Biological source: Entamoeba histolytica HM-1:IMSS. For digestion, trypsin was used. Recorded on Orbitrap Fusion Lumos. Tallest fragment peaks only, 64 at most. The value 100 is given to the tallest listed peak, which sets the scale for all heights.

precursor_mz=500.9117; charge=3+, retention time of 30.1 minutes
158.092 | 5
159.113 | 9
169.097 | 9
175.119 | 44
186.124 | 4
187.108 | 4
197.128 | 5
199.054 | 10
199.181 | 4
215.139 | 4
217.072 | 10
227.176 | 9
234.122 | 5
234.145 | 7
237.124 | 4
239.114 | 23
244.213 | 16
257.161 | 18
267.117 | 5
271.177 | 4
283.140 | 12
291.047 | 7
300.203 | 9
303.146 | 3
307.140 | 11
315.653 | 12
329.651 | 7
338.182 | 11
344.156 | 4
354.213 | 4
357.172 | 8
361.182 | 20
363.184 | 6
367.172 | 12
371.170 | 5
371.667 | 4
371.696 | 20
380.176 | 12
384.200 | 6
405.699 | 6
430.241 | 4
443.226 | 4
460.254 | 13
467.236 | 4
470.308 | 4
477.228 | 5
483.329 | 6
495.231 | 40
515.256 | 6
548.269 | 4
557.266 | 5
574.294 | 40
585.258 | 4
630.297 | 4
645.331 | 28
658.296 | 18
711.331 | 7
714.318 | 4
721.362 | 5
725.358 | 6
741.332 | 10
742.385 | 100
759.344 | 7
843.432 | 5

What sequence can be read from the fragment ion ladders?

Converting the precursor at m/z 500.9117 (3+) to neutral mass gives 1499.713 Da.

Reading from the C-terminal end, the y series starts at water plus a proton (19.018):
y1 175.119: +156.101 = R
y ion 361.182: +186.063 = a gap that may be W, or A + D, or E + G (this step gives no order)
y ion 460.254: +99.072 = V
y ion 574.294: +114.040 = N
y ion 645.331: +71.037 = A
y ion 742.385: +97.054 = P
y ion 843.432: +101.047 = T
From the last y ion to the intact peptide (MH+): 657.29 = a gap (residues unknown)

b series, read from the N-terminus, starting from a proton (1.007):
b2 239.114: +238.107 = a gap that may be H + T (this step gives no order)
b3 367.172: +128.058 = Q
b4 495.231: +128.059 = Q
b5 658.296: +163.065 = Y
b6 759.344: +101.048 = T

Together the steps give [238.107]QQYTPANV[186.063]R, with each open stretch written as its mass.

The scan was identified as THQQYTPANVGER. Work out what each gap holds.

TH accounts for the 238.107 gap (calc. 238.107).
GE accounts for the 186.063 gap (calc. 186.064).
Calculated mass 1499.712 Da; observed 1499.713 Da.

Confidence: near certain
Annotation:
  158.092 y1-NH3
  169.097 internal PA
  175.119 y1
  239.114 b2
  283.140 internal PAN
  329.651 b5++
  344.156 y3-NH3
  361.182 y3
  363.184 y7-NH3++
  367.172 b3
  371.170 b6-H2O++
  371.696 y7++
  380.176 b6++
  443.226 y4-NH3
  460.254 y4
  467.236 a4
  495.231 b4
  557.266 y5-NH3
  574.294 y5
  630.297 a5
  645.331 y6
  658.296 b5
  725.358 y7-NH3
  741.332 b6-H2O
  742.385 y7
  759.344 b6
  843.432 y8